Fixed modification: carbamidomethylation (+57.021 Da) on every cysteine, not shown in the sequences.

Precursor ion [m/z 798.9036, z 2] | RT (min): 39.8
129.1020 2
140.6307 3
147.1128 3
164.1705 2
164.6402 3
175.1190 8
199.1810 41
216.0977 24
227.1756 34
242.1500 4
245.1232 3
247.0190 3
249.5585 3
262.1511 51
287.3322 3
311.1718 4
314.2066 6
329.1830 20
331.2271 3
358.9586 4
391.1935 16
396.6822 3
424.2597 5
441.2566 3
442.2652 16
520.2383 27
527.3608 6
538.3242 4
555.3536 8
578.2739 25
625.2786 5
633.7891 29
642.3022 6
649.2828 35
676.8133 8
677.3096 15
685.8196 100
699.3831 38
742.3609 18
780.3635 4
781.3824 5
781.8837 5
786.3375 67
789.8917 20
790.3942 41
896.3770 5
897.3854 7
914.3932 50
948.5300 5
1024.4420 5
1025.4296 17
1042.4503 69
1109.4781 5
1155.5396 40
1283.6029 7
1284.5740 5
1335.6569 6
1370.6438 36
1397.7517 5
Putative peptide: LLSQLQQHEEESR [0.99]
Monoisotopic mass: 1595.7903 Da | Share of listed intensity explained: 88% | Cleavages seen: 12 of 12 | Source protein: Small ribosomal subunit protein mS31 (MRPS31, Q92665) | Order not shown by the fragments: none
Peak annotations: 175.1190 y1 | 199.1810 a2 | 216.0977 int. SQ | 227.1756 b2 | 242.1500 int. QL | 245.1232 y2-NH3 | 262.1511 y2 | 311.1718 int. LSQ-H2O | 314.2066 b3 | 329.1830 int. LSQ | 391.1935 y3 | 424.2597 b4-H2O | 442.2652 b4 | 520.2383 y4 | 538.3242 b5-NH3 | 555.3536 b5 | 578.2739 y9++ | 633.7891 y10-NH3++ | 642.3022 y10++ | 649.2828 y5 | 676.8133 y11-H2O++ | 677.3096 y11-NH3++ | 685.8196 y11++ | 742.3609 y12++ | 786.3375 y6 | 789.8917 prec-H2O++ | 790.3942 prec-NH3++ | 896.3770 y7-H2O | 914.3932 y7 | 948.5300 b8 | 1024.4420 y8-H2O | 1025.4296 y8-NH3 | 1042.4503 y8 | 1155.5396 y9 | 1283.6029 y10 | 1335.6569 b11 | 1370.6438 y11

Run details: Source species: Homo sapiens. Fragmented using HCD.